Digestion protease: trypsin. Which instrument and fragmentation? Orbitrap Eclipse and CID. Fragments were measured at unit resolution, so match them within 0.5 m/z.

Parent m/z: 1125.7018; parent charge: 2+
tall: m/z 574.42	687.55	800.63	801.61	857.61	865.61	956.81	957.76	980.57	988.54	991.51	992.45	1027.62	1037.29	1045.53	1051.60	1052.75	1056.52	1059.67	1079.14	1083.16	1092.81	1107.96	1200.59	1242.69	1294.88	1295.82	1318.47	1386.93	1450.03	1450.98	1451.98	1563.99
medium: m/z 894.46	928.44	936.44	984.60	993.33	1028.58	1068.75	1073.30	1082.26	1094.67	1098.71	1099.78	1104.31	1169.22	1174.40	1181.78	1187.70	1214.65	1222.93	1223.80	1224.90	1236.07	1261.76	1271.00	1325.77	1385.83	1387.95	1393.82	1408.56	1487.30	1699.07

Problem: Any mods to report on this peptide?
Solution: Yes; a TMTpro tag on the N-terminus and a TMTpro tag on K17.

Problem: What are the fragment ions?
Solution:
865.61 → y5
980.57 → y6
1051.60 → y7
1223.80 → y9
1294.88 → y10
1393.82 → y11
1450.98 → y12
1563.99 → y13
574.42 → b3
687.55 → b4
800.63 → b5
857.61 → b6
956.81 → b7
1027.62 → b8
1271.00 → b11
1385.83 → b12
1699.07 → b15
1181.78 → b10-18
801.61 → b5 M+1
957.76 → b7 M+1
1028.58 → b8 M+1
1052.75 → y7 M+1
1295.82 → y10 M+1

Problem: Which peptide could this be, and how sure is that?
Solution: [TMTpro]-VVALIGVATAADTLVTK[TMTpro] [confident]

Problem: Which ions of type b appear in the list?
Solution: b3, b4, b5, b6, b7, b8, b11, b12 and b15.